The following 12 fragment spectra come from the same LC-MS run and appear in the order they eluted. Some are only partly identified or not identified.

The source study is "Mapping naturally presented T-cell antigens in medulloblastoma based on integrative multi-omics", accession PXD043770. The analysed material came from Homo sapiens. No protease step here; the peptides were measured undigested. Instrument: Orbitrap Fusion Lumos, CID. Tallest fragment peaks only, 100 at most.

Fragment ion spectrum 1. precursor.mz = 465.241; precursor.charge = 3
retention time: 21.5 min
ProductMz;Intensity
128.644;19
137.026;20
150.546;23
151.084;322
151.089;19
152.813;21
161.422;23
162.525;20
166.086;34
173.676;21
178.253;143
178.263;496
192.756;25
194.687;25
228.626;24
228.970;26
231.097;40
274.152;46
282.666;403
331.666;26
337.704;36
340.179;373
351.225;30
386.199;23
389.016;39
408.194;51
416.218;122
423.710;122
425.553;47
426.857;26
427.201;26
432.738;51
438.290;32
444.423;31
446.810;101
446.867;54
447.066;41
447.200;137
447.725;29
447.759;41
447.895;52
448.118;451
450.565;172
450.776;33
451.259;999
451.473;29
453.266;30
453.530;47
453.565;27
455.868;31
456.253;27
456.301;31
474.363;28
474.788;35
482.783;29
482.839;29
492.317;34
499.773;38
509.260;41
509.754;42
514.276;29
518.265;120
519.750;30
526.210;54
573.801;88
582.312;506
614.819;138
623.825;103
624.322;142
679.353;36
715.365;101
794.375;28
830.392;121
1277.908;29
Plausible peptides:
- TEKQIDDNRKF, 99%
Chemical formula: C59H96N18O21
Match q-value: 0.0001
Observed mass: 1392.701 Da
Peak annotations:
* 166.09 = y1
* 231.10 = b2
* 274.15 = y4-NH3++
* 282.67 = y4++
* 331.67 = y5-NH3++
* 340.18 = y5++
* 509.26 = y8-H2O++
* 509.75 = y8-NH3++
* 514.28 = int(DNRK)
* 518.27 = y8++
* 573.80 = y9-NH3++
* 582.31 = y9++
* 614.82 = b10++
* 679.35 = y5
* 715.37 = b6
* 794.38 = y6
* 830.39 = b7

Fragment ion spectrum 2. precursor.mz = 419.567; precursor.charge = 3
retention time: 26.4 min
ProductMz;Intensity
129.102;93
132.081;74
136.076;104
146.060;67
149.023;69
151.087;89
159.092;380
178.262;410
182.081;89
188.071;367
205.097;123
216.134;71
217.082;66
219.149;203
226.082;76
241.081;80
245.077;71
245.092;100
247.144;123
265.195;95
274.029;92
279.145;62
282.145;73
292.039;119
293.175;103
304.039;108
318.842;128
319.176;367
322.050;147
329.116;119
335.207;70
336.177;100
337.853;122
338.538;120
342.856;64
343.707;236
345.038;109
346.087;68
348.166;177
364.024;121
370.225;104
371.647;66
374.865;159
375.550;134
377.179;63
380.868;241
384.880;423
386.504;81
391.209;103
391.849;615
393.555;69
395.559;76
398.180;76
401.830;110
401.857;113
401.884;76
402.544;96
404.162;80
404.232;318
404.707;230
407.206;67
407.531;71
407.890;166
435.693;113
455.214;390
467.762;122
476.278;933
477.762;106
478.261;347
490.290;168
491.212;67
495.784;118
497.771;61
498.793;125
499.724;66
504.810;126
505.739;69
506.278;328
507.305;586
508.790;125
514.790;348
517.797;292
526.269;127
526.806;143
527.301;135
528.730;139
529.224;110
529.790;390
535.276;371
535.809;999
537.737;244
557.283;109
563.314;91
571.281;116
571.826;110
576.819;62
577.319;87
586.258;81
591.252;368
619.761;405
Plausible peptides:
- NEGRPRIKTW, 90%
Chemical formula: C55H89N19O15
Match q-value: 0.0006
Observed mass: 1255.679 Da
Peak annotations:
* 159.09 = immonium W
* 205.10 = y1
* 226.08 = b2-H2O
* 338.54 = y8+++
* 343.71 = y5-NH3++
* 467.76 = b8-NH3++
* 476.28 = b8++
* 498.79 = y8-NH3++
* 507.31 = y8++
* 517.80 = b9-H2O++
* 526.81 = b9++
* 563.31 = y9-NH3++
* 571.83 = y9++

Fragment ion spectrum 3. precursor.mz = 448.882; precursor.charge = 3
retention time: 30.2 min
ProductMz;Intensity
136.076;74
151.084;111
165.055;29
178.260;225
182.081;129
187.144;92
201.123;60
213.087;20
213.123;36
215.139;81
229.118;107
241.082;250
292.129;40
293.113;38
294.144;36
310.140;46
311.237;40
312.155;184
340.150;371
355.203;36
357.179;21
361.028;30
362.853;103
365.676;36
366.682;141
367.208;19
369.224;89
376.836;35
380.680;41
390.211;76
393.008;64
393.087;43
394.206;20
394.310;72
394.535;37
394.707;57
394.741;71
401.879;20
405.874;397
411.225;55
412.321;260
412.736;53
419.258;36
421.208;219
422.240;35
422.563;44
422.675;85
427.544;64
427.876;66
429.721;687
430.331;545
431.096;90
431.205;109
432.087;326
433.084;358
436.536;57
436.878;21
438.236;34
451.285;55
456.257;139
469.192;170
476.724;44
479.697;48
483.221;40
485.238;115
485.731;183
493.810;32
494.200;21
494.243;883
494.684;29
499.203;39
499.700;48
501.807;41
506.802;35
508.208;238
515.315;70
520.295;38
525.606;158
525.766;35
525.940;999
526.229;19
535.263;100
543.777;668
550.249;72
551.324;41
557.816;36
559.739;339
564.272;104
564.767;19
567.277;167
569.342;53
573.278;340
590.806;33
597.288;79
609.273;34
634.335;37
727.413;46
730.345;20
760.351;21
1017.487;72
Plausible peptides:
- EEVEKYEKQY, 99%
Chemical formula: C60H89N13O22
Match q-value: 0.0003
Observed mass: 1343.624 Da
Peak annotations:
* 136.08 = immonium Y
* 182.08 = y1
* 241.08 = b2-H2O
* 292.13 = y2-H2O
* 293.11 = y2-NH3
* 310.14 = y2
* 340.15 = b3-H2O
* 362.85 = y8+++
* 365.68 = y5++
* 380.68 = b6-H2O++
* 421.21 = y3-NH3
* 429.72 = y6++
* 438.24 = y3
* 469.19 = b4-H2O
* 485.24 = y7-H2O++
* 485.73 = y7-NH3++
* 494.24 = y7++
* 535.26 = y8-NH3++
* 543.78 = y8++
* 550.25 = y4-NH3
* 567.28 = y4
* 573.28 = b9-H2O++
* 597.29 = b5-H2O
* 730.35 = y5
* 760.35 = b6-H2O
* 1017.49 = b8-H2O

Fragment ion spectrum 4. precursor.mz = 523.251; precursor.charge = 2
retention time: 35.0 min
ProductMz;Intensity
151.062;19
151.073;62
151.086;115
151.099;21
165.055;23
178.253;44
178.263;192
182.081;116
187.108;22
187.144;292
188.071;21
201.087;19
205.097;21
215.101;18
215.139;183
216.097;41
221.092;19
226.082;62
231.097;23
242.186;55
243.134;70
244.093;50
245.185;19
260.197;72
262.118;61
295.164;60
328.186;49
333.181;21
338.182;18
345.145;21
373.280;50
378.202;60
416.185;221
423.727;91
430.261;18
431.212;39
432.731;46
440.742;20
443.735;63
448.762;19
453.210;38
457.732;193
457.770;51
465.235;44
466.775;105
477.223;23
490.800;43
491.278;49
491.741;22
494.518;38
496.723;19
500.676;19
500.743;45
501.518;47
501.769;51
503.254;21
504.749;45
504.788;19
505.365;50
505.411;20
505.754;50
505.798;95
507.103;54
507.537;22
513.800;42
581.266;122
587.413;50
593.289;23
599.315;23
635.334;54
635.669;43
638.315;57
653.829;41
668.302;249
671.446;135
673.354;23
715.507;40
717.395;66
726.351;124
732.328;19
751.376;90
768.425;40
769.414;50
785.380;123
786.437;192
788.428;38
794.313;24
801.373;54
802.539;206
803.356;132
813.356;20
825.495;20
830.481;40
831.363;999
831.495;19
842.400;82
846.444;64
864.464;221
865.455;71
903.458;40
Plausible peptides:
- TIYSGADRY, 99%
Chemical formula: C46H68N12O16
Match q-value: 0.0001
Observed mass: 1044.487 Da
Peak annotations:
* 182.08 = y1
* 187.14 = a2
* 215.14 = b2
* 216.10 = int(SGA)
* 244.09 = int(GAD)
* 338.18 = y2
* 378.20 = b3
* 416.19 = y7++
* 453.21 = y3
* 465.24 = b4
* 581.27 = y5
* 593.29 = b6
* 668.30 = y6
* 813.36 = y7-H2O
* 831.36 = y7

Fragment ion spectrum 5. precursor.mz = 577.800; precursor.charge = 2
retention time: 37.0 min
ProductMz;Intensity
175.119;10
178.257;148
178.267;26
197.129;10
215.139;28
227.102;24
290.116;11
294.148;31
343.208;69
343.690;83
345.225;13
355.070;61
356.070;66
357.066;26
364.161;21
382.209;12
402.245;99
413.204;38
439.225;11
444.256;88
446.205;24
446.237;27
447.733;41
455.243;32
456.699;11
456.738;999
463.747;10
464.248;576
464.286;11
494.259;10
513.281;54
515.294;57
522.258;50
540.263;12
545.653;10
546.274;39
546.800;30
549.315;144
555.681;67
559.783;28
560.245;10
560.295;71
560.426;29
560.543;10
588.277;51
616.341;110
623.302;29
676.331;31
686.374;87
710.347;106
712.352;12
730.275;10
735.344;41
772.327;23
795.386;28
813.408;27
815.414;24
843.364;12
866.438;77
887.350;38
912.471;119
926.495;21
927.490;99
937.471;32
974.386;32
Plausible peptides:
- EIPEHFGAVR, 99%
Chemical formula: C52H79N15O15
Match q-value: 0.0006
Observed mass: 1153.585 Da
Peak annotations:
* 175.12 = y1
* 215.14 = a2
* 227.10 = int(PE)
* 343.69 = y6++
* 345.23 = y3
* 364.16 = int(PEH)
* 402.25 = y4
* 447.73 = y8-H2O++
* 456.74 = y8++
* 513.28 = y9++
* 549.32 = y5
* 588.28 = b5-H2O
* 686.37 = y6
* 735.34 = b6-H2O
* 815.41 = y7
* 912.47 = y8

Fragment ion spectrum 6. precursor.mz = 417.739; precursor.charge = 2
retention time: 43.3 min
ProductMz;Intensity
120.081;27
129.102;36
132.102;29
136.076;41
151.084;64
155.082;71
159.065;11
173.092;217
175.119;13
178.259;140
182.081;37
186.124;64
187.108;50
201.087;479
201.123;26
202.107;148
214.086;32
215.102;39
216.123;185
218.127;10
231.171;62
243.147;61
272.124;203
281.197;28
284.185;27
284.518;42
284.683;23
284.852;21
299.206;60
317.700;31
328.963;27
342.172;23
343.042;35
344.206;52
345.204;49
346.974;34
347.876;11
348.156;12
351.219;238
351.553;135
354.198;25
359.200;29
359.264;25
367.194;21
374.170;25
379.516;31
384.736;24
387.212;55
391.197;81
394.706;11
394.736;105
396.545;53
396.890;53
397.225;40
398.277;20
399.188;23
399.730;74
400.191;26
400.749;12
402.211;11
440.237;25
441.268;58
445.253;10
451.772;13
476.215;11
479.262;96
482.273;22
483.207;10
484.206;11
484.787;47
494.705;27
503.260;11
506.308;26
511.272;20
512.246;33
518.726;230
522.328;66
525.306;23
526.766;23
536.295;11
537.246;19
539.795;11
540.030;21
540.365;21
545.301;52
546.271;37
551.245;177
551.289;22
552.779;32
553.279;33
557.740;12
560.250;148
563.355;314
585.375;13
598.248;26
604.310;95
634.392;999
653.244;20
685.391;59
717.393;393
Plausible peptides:
- AEAFGKIV, 90%
Chemical formula: C39H63N9O11
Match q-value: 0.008
Observed mass: 833.463 Da
Peak annotations:
* 120.08 = immonium F
* 173.09 = a2
* 186.12 = int(GK)
* 201.09 = b2
* 231.17 = y2
* 272.12 = b3
* 299.21 = int(GKI)
* 317.70 = y6++
* 348.16 = int(EAF)
* 359.20 = b7++
* 359.26 = y3
* 398.28 = y4-H2O
* 476.22 = b5
* 563.36 = y5
* 604.31 = b6
* 634.39 = y6
* 717.39 = b7

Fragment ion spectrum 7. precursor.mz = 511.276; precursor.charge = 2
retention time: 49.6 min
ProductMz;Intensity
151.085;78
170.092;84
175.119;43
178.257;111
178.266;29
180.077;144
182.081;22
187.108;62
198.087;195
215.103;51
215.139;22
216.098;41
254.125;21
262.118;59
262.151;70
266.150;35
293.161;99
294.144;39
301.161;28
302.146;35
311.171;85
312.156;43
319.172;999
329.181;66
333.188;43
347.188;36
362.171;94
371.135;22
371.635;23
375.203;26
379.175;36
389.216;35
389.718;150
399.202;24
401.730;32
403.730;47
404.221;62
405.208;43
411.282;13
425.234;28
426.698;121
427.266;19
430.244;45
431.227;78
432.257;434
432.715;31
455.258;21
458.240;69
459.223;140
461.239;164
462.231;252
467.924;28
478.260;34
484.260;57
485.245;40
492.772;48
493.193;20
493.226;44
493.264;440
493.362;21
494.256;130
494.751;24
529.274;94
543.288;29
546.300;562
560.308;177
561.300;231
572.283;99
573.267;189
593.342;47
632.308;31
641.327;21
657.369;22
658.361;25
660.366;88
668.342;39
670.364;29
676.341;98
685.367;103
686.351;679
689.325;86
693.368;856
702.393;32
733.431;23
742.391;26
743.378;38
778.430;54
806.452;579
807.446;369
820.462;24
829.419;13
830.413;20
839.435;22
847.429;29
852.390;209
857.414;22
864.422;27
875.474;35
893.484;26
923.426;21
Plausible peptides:
- QSIFNIGSR, 99%
Chemical formula: C44H72N14O14
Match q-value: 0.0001
Observed mass: 1020.537 Da
Peak annotations:
* 175.12 = y1
* 198.09 = b2-H2O
* 216.10 = b2
* 262.12 = int(FN)
* 262.15 = y2
* 301.16 = y3-H2O
* 302.15 = y3-NH3
* 311.17 = b3-H2O
* 312.16 = b3-NH3
* 319.17 = y3
* 329.18 = b3
* 347.19 = y6++
* 375.20 = int(IFN)
* 403.73 = y7++
* 432.26 = y4
* 458.24 = b4-H2O
* 459.22 = b4-NH3
* 529.27 = y5-NH3
* 546.30 = y5
* 572.28 = b5-H2O
* 573.27 = b5-NH3
* 676.34 = y6-NH3
* 685.37 = b6-H2O
* 686.35 = b6-NH3
* 693.37 = y6
* 742.39 = b7-H2O
* 743.38 = b7-NH3
* 806.45 = y7
* 829.42 = b8-H2O
* 847.43 = b8
* 875.47 = y8-H2O
* 893.48 = y8

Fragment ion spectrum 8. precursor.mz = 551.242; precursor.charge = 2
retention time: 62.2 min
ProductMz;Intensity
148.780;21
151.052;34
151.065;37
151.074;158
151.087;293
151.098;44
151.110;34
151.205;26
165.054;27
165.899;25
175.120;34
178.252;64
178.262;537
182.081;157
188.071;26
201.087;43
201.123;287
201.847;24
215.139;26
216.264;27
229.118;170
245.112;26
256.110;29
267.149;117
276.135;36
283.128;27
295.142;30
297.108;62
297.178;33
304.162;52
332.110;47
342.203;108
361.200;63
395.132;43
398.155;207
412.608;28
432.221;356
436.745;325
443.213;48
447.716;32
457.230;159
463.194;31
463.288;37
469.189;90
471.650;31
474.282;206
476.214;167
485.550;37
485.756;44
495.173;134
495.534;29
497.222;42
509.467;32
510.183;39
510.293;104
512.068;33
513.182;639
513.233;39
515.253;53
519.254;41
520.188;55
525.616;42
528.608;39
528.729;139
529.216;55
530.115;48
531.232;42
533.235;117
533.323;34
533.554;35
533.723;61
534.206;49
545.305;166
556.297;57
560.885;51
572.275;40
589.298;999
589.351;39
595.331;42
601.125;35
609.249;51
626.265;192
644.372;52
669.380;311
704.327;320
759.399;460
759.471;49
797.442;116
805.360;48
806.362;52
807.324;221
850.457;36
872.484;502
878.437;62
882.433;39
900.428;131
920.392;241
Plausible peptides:
- AEFQIDDTY, 99%
Chemical formula: C49H68N10O19
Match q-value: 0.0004
Observed mass: 1100.469 Da
Peak annotations:
* 182.08 = y1
* 201.09 = b2
* 283.13 = y2
* 332.11 = int(DDT)
* 398.16 = y3
* 476.21 = b4
* 495.17 = y4-H2O
* 513.18 = y4
* 572.28 = b5-NH3
* 589.30 = b5
* 626.27 = y5
* 704.33 = b6
* 920.39 = b8

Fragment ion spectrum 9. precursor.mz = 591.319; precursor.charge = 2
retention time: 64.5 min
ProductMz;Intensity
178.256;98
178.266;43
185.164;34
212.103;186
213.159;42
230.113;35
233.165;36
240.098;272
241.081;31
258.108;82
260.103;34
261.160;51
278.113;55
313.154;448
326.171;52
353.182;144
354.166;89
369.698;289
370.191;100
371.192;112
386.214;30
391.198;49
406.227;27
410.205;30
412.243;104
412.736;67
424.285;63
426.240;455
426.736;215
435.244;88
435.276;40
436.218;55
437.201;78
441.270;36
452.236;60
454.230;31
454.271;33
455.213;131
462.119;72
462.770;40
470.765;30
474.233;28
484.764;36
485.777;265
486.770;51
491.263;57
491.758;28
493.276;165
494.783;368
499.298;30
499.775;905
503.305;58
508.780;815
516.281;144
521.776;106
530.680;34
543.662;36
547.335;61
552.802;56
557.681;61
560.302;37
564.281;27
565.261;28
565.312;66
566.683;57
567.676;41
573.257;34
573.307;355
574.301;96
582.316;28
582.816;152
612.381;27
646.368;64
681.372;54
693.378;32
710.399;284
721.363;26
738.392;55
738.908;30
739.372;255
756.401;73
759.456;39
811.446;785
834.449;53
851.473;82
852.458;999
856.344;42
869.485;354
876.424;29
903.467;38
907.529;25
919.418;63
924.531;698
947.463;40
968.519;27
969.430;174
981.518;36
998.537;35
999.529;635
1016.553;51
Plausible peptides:
- QEITQRLFF, 99%
Chemical formula: C55H84N14O15
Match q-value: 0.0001
Observed mass: 1180.623 Da
Peak annotations:
* 230.11 = a2
* 233.17 = int(LF-CO)
* 240.10 = b2-H2O
* 241.08 = b2-NH3
* 258.11 = b2
* 261.16 = int(LF)
* 313.15 = y2
* 353.18 = b3-H2O
* 354.17 = b3-NH3
* 369.70 = b6-H2O++
* 370.19 = b6-NH3++
* 371.19 = b3
* 386.21 = int(TQR)
* 406.23 = y6++
* 426.24 = y3
* 426.74 = b7-NH3++
* 435.24 = b7++
* 454.23 = b4-H2O
* 455.21 = b4-NH3
* 462.77 = y7++
* 499.30 = int(ITQR)
* 499.78 = b8-H2O++
* 508.78 = b8++
* 565.31 = y4-NH3
* 582.32 = p-H2O++
* 693.38 = y5-NH3
* 710.40 = y5
* 738.39 = b6-H2O
* 739.37 = b6-NH3
* 756.40 = b6
* 811.45 = y6
* 851.47 = b7-H2O
* 852.46 = b7-NH3
* 869.49 = b7
* 924.53 = y7
* 998.54 = b8-H2O
* 999.53 = b8-NH3
* 1016.55 = b8

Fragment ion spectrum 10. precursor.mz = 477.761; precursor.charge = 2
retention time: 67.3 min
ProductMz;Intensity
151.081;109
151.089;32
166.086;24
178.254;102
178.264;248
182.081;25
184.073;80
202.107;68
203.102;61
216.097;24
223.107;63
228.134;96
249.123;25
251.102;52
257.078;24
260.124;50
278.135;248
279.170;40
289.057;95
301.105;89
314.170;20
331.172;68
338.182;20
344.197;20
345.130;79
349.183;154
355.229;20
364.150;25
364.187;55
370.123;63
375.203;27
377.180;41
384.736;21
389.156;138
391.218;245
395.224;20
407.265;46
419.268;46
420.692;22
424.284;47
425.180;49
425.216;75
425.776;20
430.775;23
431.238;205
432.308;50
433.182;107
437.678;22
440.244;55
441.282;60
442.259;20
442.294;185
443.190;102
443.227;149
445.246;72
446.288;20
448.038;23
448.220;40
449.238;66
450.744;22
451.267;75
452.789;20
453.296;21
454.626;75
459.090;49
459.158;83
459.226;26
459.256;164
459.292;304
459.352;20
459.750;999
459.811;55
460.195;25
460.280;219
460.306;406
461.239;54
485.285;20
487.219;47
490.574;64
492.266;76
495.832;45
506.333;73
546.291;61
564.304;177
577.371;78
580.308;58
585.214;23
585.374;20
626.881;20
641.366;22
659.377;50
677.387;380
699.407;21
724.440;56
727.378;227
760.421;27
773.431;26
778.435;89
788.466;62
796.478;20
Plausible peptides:
- FTLTTLTTG, 99%
Chemical formula: C43H71N9O15
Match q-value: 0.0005
Observed mass: 953.507 Da
Peak annotations:
* 249.12 = b2
* 260.12 = y3-H2O
* 278.14 = y3
* 344.20 = b3-H2O
* 391.22 = y4
* 445.25 = b4-H2O
* 492.27 = y5
* 546.29 = b5-H2O
* 564.30 = b5
* 659.38 = b6-H2O
* 677.39 = b6
* 760.42 = b7-H2O
* 778.44 = b7

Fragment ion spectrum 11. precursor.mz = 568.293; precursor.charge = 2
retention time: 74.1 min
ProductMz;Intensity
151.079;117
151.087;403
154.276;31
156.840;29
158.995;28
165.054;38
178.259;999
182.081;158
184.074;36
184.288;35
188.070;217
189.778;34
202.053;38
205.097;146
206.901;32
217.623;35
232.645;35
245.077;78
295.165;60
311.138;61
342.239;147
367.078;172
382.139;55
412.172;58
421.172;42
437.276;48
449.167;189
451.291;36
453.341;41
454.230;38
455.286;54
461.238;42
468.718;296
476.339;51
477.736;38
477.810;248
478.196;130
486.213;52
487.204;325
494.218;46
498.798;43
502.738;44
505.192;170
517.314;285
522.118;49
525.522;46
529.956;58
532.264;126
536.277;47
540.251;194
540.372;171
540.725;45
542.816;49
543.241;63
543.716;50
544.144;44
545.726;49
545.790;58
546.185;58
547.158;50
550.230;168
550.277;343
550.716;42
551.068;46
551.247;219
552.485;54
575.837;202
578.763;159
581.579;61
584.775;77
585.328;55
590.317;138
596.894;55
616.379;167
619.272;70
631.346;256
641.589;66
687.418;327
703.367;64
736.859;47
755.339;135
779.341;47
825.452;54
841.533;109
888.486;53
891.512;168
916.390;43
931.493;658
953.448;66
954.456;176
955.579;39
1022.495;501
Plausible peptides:
- DEGFAVKALW, 99%
Chemical formula: C54H78N12O15
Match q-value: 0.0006
Observed mass: 1134.571 Da
Peak annotations:
* 205.10 = y1
* 245.08 = b2
* 421.17 = a4
* 449.17 = b4
* 517.31 = y4
* 616.38 = y5
* 619.27 = b6
* 687.42 = y6
* 891.51 = y8
* 931.49 = b9

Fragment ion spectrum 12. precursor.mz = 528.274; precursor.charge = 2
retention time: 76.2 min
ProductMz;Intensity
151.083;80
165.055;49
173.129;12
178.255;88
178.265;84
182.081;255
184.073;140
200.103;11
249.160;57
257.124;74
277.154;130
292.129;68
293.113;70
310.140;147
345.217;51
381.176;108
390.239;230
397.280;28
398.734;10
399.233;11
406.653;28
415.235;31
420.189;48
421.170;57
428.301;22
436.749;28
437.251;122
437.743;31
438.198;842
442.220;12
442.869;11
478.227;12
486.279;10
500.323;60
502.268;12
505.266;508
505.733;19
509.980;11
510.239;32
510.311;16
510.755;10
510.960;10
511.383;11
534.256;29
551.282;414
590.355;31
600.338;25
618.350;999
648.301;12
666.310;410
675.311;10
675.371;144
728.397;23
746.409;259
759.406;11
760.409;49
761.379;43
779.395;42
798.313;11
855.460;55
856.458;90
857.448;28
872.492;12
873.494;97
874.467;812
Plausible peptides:
- YIDLGALAGY, 75%
- YILDGALAGY, 10%
The peaks leave doubt about the order of one residue pair.
Observed mass: 1054.533 Da
Peak annotations, assuming the first:
* 182.08 = y1
* 249.16 = a2
* 277.15 = b2
* 292.13 = y3-H2O
* 310.14 = y3
* 505.27 = b4
* 551.28 = y6
* 728.40 = b7-H2O
* 746.41 = b7
* 761.38 = y8-H2O
* 779.40 = y8
* 856.46 = b9-H2O
* 874.47 = b9